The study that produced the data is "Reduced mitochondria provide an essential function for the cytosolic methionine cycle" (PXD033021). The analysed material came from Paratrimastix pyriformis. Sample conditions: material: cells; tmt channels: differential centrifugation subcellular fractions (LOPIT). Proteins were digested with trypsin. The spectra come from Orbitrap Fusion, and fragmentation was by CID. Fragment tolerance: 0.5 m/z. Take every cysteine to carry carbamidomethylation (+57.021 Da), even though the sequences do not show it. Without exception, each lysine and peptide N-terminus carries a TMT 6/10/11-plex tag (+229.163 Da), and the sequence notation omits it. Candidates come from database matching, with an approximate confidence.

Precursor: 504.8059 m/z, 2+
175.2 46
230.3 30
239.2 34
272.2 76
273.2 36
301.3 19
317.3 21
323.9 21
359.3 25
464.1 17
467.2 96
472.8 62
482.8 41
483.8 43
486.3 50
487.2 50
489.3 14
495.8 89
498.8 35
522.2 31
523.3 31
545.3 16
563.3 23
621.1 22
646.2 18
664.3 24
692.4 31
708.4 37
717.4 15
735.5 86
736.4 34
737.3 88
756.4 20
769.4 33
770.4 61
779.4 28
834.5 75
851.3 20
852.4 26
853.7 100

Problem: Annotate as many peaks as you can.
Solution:
175.2: y1 +R
708.4: y6
301.3: b1 +A
464.1: b2 +Y
563.3: b3 +V
664.3: b4 +T
735.5: b5 +A
834.5: b6 +V
646.2: b4-H2O
717.4: b5-H2O
545.3: y5 or b3-H2O
495.8: precursor-H2O 2+
736.4: b5 13C

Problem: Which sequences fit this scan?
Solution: {"AYVTAVR": 0.98}